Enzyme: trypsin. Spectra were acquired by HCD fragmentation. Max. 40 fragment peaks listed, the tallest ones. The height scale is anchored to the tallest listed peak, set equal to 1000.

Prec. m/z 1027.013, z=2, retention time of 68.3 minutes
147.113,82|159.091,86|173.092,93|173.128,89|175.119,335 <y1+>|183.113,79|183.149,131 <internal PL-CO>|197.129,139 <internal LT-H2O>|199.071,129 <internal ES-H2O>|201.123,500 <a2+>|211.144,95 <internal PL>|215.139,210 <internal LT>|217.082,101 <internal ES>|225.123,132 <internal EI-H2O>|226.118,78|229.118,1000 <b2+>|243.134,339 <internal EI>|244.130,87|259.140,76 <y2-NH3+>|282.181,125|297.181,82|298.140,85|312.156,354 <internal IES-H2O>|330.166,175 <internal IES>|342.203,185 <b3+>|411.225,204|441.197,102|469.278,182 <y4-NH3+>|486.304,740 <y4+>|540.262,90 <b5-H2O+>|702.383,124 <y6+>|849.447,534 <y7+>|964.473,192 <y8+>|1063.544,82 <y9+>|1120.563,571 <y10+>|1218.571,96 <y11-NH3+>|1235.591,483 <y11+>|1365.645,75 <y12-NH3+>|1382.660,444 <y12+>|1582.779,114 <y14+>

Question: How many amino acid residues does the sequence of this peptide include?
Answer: 18 residues.

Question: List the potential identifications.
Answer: VEIESLFDGVDFSEPLTR
Estimated confidence: 0.99